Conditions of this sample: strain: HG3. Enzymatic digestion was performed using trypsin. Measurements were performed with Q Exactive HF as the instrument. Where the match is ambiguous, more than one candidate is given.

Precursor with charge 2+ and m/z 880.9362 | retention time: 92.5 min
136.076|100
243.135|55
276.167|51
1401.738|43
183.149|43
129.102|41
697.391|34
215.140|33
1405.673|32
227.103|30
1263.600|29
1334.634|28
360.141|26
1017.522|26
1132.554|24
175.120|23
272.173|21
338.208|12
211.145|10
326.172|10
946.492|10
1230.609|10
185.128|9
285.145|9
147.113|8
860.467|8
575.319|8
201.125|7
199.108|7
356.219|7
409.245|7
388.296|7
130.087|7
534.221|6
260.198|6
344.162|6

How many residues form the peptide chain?
Number of residues: 16.

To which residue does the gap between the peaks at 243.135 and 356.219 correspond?
gap=113.084; residue=leucine or isoleucine (L/I); residue mass=113.084

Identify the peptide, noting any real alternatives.
ELIAAMDAEELALDTR
Estimated confidence: very likely

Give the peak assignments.
y1 (175.120), int(IA) (185.128), a2 (215.140), b2 (243.135), y2 (276.167), b3-18 (338.208), b3 (356.219), b4-18 (409.245), y5 (575.319), y8 (946.492), y9 (1017.522), y10 (1132.554), y11 (1263.600), y12 (1334.634), y13 (1405.673)

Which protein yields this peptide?
Sodium:proton antiporter (NMQ05_15720, A0ACD4B587, Microbacterium maritypicum), residues 552 to 567; it is shared, with other genes numbering 2.

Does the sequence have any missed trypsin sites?
It has none.

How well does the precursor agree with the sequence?
Since the calculated m/z is 880.9404, the error works out to -4.7 ppm.